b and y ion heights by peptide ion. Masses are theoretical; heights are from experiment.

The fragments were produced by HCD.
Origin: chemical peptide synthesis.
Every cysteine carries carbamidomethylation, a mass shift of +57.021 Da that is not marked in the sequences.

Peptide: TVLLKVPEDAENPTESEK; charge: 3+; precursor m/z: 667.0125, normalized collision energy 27
<peaks>
    (147.113 5) = y1+
    (201.123 100) = b2+
    (276.155 3) = y2+
    (314.207 26) = b3+
    (345.669 29) = y6++
    (363.187 12) = y3+
    (402.690 7) = y7++
    (427.292 8) = b4+
    (467.212 2) = y8++
    (492.230 5) = y4+
    (498.292 5) = b9++
    (533.811 5) = b10++
    (555.386 5) = b5+
    (593.278 10) = y5+
    (598.332 3) = b11++
    (654.455 24) = b6+
    (673.291 22) = y12++
    (690.330 90) = y6+
    (722.826 6) = y13++
    (754.404 2) = b14++
    (786.873 21) = y14++
    (804.373 47) = y7+
    (843.415 18) = y15++
    (880.550 3) = b8+
    (899.957 70) = y16++
    (933.416 18) = y8+
    (1004.453 9) = y9+
    (1066.614 9) = b10+
    (1119.480 8) = y10+
    (1195.657 7) = b11+
    (1248.523 3) = y11+
    (1309.700 3) = b12+
    (1345.575 71) = y12+
    (1444.644 9) = y13+
</peaks>

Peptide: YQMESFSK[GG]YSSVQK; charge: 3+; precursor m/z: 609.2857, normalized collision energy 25
<peaks>
    (147.113 20) = y1+
    (275.171 8) = y2+
    (292.129 52) = b2+
    (374.240 4) = y3+
    (423.170 5) = b3+
    (461.272 13) = y4+
    (477.256 10) = y7++
    (520.772 15) = y8++
    (548.304 32) = y5+
    (594.306 7) = y9++
    (637.822 15) = y10++
    (639.244 4) = b5+
    (702.344 15) = y11++
    (711.367 50) = y6+
    (767.864 100) = y12++
    (786.313 5) = b6+
    (831.893 11) = y13++
    (953.505 10) = y7+
    (1040.537 14) = y8+
    (1274.638 6) = y10+
</peaks>

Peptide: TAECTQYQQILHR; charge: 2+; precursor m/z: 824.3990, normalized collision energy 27
<peaks>
    (173.092 30) = b2+
    (175.119 66) = y1+
    (302.135 31) = b3+
    (312.178 98) = y2+
    (425.262 96) = y3+
    (462.165 19) = b4+
    (538.346 40) = y4+
    (563.213 9) = b5+
    (593.820 15) = y9++
    (666.405 46) = y5+
    (673.835 72) = y10++
    (691.272 15) = b6+
    (738.357 99) = y11++
    (773.875 26) = y12++
    (794.463 74) = y6+
    (854.335 16) = b7+
    (957.526 100) = y7+
    (982.393 12) = b8+
    (1085.585 66) = y8+
    (1110.452 19) = b9+
    (1186.633 81) = y9+
    (1223.536 16) = b10+
    (1346.663 41) = y10+
    (1473.679 15) = b12+
    (1475.706 10) = y11+
</peaks>

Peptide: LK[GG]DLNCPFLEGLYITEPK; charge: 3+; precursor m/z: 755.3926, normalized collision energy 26
<peaks>
    (147.113 3) = y1+
    (244.166 33) = y2+
    (349.695 7) = b5++
    (356.229 6) = b2+
    (373.208 11) = y3+
    (375.705 2) = y6++
    (429.711 20) = b6++
    (471.256 5) = b3+
    (474.256 22) = y4+
    (478.237 14) = b7++
    (525.279 2) = y9++
    (551.771 32) = b8++
    (581.821 5) = y10++
    (584.340 7) = b4+
    (587.340 24) = y5+
    (608.313 16) = b9++
    (672.834 10) = b10++
    (698.383 23) = b5+
    (701.345 16) = b11++
    (703.882 37) = y12++
    (750.403 65) = y6+
    (757.887 7) = b12++
    (783.897 8) = y13++
    (839.419 7) = b13++
    (858.414 73) = b6+
    (863.487 18) = y7+
    (920.509 100) = y8+
    (1049.551 98) = y9+
    (1102.535 33) = b8+
    (1162.635 49) = y10+
    (1215.619 8) = b9+
    (1309.704 10) = y11+
    (1344.662 3) = b10+
    (1401.683 4) = b11+
    (1406.757 11) = y12+
</peaks>

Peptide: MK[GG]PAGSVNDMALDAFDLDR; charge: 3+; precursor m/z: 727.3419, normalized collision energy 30
<peaks>
    (175.119 14) = y1+
    (290.146 5) = y2+
    (300.152 4) = b5++
    (343.668 1) = b6++
    (374.186 28) = b2+
    (393.202 2) = b7++
    (403.230 15) = y3+
    (450.224 4) = b8++
    (482.740 3) = y8++
    (507.737 45) = b9++
    (518.257 17) = y4+
    (542.276 5) = b4+
    (573.258 6) = b10++
    (599.297 3) = b5+
    (608.776 6) = b11++
    (641.293 30) = y11++
    (665.325 42) = y5+
    (686.329 13) = b6+
    (722.832 1) = b13++
    (736.362 50) = y6+
    (785.397 17) = b7+
    (851.389 100) = y7+
    (899.440 4) = b8+
    (903.920 7) = y17++
    (964.473 66) = y8+
    (1014.467 23) = b9+
    (1035.510 52) = y9+
    (1145.508 4) = b10+
    (1166.551 7) = y10+
    (1216.545 12) = b11+
    (1281.578 6) = y11+
    (1395.621 3) = y12+
</peaks>

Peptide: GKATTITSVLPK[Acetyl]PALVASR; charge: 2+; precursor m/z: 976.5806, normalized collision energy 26
<peaks>
    (333.188 3) = y3+
    (459.256 3) = b5+
    (572.340 17) = b6+
    (673.388 6) = b7+
    (713.430 18) = y7+
    (760.420 5) = b8+
    (859.488 30) = b9+
    (972.572 42) = b10+
    (980.589 100) = y9+
    (1093.673 53) = y10+
    (1192.741 14) = y11+
    (1239.731 11) = b12+
    (1279.773 27) = y12+
    (1380.821 41) = y13+
    (1493.905 11) = y14+
    (1594.953 6) = y15+
</peaks>